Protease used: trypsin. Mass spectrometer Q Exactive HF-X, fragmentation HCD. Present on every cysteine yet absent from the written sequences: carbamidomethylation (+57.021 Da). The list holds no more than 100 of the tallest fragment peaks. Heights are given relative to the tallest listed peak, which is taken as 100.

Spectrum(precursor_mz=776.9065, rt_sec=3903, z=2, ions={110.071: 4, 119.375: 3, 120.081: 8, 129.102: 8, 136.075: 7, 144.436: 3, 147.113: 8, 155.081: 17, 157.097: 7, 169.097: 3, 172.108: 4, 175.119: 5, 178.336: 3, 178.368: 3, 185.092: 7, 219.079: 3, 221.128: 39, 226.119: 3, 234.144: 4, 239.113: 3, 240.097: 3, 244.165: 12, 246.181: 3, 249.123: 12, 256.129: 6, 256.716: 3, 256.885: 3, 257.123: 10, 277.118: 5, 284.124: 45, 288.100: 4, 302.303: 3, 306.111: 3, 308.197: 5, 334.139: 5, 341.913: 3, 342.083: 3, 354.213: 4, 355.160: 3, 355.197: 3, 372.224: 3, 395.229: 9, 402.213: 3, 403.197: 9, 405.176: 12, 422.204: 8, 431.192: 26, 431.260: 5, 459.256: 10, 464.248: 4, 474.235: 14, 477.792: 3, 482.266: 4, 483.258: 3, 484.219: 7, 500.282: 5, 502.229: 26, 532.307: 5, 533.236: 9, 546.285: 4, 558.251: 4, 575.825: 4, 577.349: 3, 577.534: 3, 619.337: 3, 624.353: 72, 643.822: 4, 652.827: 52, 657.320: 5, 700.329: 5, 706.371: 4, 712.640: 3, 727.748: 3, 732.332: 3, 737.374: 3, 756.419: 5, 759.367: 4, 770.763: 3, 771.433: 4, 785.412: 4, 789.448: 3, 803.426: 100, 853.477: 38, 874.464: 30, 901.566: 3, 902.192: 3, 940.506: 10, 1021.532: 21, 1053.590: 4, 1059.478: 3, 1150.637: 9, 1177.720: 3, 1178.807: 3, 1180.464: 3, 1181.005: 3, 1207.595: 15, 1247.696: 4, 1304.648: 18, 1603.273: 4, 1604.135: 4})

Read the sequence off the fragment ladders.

Precursor (2+) at m/z 776.9065: neutral mass 1551.798 Da.

y ladder as read from the C-terminus, with water plus a proton (19.018) as the base:
y1 147.113: +128.095 = K
y2 234.144: +87.031 = S
y4 459.256: +225.112 = a gap, perhaps P + Q
y5 546.285: +87.029 = S
y7 756.419: +210.134 = a gap, perhaps L/I + P
y8 853.477: +97.058 = P
y9 940.506: +87.029 = S
y10 1053.590: +113.084 = L/I
y11 1150.637: +97.047 = P
y12 1247.696: +97.059 = P
Final y -> MH+: 305.11 = a gap of unknown composition

We read the b series from the N-terminus, starting from a proton (1.007):
b2 219.079: +218.072 = a gap, perhaps A + M(+15.99), or M + S
b3 306.111: +87.032 = S
b ion 700.329: +394.218 = a gap of unknown composition

These singly charged ions give only part of the sequence: <gap 218.072>SPPLSP<gap 210.134>S<gap 225.112>SK. Each L may be isoleucine.

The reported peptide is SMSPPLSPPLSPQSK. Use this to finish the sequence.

218.072 Da is SM, whose residues add up to 218.073.
210.134 Da is PL, whose residues add up to 210.137.
225.112 Da is PQ, whose residues add up to 225.111.
Its calculated mass is 1551.797 Da, and the precursor gives 1551.798.

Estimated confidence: confident
Identified fragments:
y1+ 147.11
y2+ 234.14
y4+ 459.26
y5+ 546.29
y7+ 756.42
y8+ 853.48
y9+ 940.51
y10+ 1053.59
y11+ 1150.64
y11++ 575.83
y12+ 1247.70
y12++ 624.35
b2+ 219.08
b3+ 306.11
b7+ 700.33
y1-H2O+ 129.10
b3-H2O+ 288.10
int PPL 308.20
int SPPL 395.23
Probably mixed in: TFPGEFAPSSTGQVK (2+, m/z 776.89): y2+ 246.18, b2+ 249.12, b4+ 403.20, y4+ 431.26, y5+ 532.31, y6+ 619.34, y7+ 706.37, y8+ 803.43, y9+ 874.46, y10+ 1021.53, y12+ 1207.60, y13+ 1304.65